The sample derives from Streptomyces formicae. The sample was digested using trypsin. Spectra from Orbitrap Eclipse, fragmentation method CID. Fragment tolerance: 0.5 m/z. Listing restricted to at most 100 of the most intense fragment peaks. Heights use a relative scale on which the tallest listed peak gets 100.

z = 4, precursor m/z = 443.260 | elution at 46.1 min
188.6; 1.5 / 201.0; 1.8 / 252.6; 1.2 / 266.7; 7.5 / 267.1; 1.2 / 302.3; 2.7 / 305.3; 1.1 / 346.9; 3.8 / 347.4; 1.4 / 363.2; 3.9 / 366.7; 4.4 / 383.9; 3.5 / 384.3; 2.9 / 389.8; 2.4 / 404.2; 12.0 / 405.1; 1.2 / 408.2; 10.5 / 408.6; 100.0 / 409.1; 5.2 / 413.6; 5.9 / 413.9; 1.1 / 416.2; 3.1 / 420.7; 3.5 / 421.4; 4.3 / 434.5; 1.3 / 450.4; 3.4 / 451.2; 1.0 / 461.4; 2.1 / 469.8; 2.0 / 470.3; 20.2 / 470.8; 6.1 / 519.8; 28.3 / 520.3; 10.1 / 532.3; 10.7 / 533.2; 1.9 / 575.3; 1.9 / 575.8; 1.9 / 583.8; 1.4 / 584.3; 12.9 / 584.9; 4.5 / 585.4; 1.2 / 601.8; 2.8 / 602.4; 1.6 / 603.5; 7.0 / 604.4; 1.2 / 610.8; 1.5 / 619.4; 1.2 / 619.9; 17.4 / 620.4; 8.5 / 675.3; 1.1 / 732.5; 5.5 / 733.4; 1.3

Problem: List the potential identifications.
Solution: (tmtpro)-VQAEVVDHHK(tmtpro) (very strong)

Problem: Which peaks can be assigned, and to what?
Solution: y3^2 363.2, b1 404.2, b1 M+1 405.1, b5^2 416.2, y5^2 470.3, y6^2 519.8, b2 532.3, b2 M+1 533.2, y7^2 584.3, b3 603.5, b3 M+1 604.4, y8^2 619.9, b4 732.5, b4 M+1 733.4

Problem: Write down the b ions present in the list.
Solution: b1, b2, b3, b4 and b5.

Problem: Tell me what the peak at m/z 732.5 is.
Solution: The ion b4 gives the peak at m/z 732.5; it corresponds to the first 4 residues (VQAE), charge 1+.

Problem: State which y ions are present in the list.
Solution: y3, y5, y6, y7 and y8.